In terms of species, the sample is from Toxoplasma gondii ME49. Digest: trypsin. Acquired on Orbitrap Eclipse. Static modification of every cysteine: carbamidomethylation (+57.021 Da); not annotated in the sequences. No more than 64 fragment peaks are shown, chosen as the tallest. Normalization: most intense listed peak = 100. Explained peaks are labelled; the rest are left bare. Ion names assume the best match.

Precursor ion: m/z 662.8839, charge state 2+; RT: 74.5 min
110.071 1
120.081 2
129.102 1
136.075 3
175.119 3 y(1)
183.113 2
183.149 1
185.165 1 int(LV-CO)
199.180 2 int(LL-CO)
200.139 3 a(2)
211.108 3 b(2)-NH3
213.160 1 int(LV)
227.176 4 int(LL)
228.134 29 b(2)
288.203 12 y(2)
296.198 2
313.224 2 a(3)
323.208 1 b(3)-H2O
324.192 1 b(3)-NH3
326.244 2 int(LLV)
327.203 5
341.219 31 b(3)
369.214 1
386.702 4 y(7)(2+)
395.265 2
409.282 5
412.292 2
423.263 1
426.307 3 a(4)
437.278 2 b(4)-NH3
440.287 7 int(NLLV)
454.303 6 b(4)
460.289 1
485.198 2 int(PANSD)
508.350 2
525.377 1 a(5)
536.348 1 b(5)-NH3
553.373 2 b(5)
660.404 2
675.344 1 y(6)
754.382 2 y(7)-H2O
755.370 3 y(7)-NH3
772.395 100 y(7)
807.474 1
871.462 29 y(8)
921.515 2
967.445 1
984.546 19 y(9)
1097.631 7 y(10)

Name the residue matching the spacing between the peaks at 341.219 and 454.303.
Here the gap is 113.084, a match for leucine or isoleucine (L/I) with its residue mass of 113.084.

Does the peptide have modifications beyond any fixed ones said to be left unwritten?
No, none to report.

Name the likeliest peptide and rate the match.
LNLLVPANSDLR 99%

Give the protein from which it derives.
Trypsin domain-containing protein (TGME49_277850, S8GAM6), residues 598 to 609.